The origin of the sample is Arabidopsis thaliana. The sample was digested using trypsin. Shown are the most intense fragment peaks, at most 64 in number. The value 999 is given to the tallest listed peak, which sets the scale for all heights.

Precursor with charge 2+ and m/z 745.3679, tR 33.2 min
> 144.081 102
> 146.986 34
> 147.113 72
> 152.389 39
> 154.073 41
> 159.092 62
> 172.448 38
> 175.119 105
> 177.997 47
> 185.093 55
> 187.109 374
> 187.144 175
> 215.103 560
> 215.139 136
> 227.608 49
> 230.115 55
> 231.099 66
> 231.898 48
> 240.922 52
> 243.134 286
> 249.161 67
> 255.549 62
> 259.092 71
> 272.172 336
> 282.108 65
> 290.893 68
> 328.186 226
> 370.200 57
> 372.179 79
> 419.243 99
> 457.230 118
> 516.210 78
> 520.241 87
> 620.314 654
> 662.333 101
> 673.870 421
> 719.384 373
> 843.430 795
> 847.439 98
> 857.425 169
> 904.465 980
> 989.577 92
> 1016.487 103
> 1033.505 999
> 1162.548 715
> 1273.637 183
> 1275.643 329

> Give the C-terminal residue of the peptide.
The residue is arginine (R).

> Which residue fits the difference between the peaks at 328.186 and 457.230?
A gap of 129.044 fits glutamate (E), residue mass 129.043.

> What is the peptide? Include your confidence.
  DVLEEGQVSNFPR, very strong, 99%

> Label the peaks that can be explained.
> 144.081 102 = ?
> 146.986 34 = ?
> 147.113 72 = ?
> 152.389 39 = ?
> 154.073 41 = ?
> 159.092 62 = ?
> 172.448 38 = ?
> 175.119 105 = y1
> 177.997 47 = ?
> 185.093 55 = ?
> 187.109 374 = a2
> 187.144 175 = ?
> 215.103 560 = b2
> 215.139 136 = int. LE-CO
> 227.608 49 = ?
> 230.115 55 = ?
> 231.099 66 = int. EE-CO
> 231.898 48 = ?
> 240.922 52 = ?
> 243.134 286 = int. LE
> 249.161 67 = ?
> 255.549 62 = ?
> 259.092 71 = int. EE
> 272.172 336 = y2
> 282.108 65 = ?
> 290.893 68 = ?
> 328.186 226 = b3
> 370.200 57 = ?
> 372.179 79 = int. LEE
> 419.243 99 = y3
> 457.230 118 = b4
> 516.210 78 = ?
> 520.241 87 = ?
> 620.314 654 = y5
> 662.333 101 = ?
> 673.870 421 = ?
> 719.384 373 = y6
> 843.430 795 = ?
> 847.439 98 = y7
> 857.425 169 = ?
> 904.465 980 = y8
> 989.577 92 = ?
> 1016.487 103 = y9-NH3
> 1033.505 999 = y9
> 1162.548 715 = y10
> 1273.637 183 = ?
> 1275.643 329 = y11

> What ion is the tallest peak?
That peak, m/z 1033.505, is y9: the last 9 residues (EGQVSNFPR), charge 1+.

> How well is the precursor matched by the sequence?
The calculated m/z is 745.3677, so the error is +0.3 ppm.